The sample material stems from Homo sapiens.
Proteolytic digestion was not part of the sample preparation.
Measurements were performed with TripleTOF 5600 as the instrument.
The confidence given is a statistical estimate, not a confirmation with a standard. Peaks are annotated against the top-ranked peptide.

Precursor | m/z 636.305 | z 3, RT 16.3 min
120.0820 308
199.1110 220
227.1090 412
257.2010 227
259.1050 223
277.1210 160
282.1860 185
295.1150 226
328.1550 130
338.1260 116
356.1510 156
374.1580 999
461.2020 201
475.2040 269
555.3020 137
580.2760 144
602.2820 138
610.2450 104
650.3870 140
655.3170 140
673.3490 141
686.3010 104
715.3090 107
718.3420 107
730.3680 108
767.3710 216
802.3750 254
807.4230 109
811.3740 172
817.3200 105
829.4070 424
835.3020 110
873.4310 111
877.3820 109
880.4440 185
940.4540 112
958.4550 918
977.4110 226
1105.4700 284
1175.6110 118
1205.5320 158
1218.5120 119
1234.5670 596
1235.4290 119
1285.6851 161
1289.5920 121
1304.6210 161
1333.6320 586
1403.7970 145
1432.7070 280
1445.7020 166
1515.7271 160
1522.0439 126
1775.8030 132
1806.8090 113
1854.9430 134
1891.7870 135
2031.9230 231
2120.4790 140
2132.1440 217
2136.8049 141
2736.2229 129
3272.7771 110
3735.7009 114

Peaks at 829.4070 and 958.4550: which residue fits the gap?
The distance between the peaks is 129.0480, which fits the residue mass of glutamate (E), 129.0426.

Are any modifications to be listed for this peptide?
No, nothing to report.

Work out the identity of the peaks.
374.16 (y3); 475.20 (y4); 673.35 (y6); 802.38 (y7); 829.41 (b9); 958.46 (b10); 1234.57 (b12); 1333.63 (b13); 1432.71 (b14); 767.37 (b15^2+); 880.44 (b17^2+); 356.15 (y3-18); 940.45 (b10-18); 1515.73 (b15-18); 199.11 (int(TP)); 259.11 (int(EF-18)); 277.12 (int(EF)); 328.16 (int(TPE)); 120.08 (imm(F))

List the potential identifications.
1. KPPSSGTSSEFEVVTPEE (prob. 0.99)

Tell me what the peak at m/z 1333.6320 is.
The ion b13 gives the peak at m/z 1333.6320; it corresponds to the first 13 residues (KPPSSGTSSEFEV), charge 1+.

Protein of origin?
TNFAIP3-interacting protein 1 (TNIP1, Q15025), residues 115 to 132.

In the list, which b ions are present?
b9, b10, b12, b13, b14, b15 and b17.